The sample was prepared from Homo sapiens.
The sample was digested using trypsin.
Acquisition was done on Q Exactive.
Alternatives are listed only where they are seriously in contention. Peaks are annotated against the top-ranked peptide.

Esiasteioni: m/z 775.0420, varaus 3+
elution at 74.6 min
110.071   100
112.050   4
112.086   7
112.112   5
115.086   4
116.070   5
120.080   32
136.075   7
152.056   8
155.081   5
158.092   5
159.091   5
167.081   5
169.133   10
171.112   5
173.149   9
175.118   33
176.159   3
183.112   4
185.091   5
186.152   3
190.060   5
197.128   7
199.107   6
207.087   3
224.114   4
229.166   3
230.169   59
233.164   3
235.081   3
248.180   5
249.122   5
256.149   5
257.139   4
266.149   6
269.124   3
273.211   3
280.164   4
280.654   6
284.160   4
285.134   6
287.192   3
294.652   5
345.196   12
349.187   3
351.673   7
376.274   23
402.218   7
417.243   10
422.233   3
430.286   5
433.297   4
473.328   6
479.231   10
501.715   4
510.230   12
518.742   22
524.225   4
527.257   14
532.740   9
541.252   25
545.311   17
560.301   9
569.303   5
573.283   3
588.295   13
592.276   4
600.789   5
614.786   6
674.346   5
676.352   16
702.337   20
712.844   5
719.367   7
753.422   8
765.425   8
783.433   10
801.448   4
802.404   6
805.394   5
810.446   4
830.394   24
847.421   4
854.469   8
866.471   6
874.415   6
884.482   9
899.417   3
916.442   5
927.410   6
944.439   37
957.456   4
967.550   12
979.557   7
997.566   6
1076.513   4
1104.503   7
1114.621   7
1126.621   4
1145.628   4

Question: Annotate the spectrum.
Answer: 175.118 -> y1 +R | 417.243 -> y3 +LE | 801.448 -> y7 | 345.196 -> b1 +[TMT6plex]-D | 402.218 -> b2 +G | 588.295 -> b3 +W | 702.337 -> b4 +N | 830.394 -> b5 +Q | 944.439 -> b6 +N | 541.252 -> b7++ +H | 614.786 -> b8++ +F | 158.092 -> y1-NH3 | 294.652 -> y5-NH3++ | 783.433 -> y7-H2O | 884.482 -> y8-H3PO4 | 997.566 -> y9-H3PO4 | 927.410 -> b6-NH3 | 532.740 -> b7-NH3++ | 712.844 -> b10-H3PO4++ | 560.301 -> a3 | 674.346 -> a4 | 802.404 -> a5 | 916.442 -> a6 | 169.133 -> internal PV-CO | 197.128 -> internal PV | 257.139 -> internal HF-CO | 266.149 -> internal PVS-H2O | 284.160 -> internal PVS | 285.134 -> internal HF | 110.071 -> H immonium | 112.086 -> R-NH3 immonium | 120.080 -> F immonium | 159.091 -> W immonium | 230.169 -> whole tag

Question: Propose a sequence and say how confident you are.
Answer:
#1 [TMT6plex]-DGWNQNHFIT[Phospho]PVSTLER - 0.95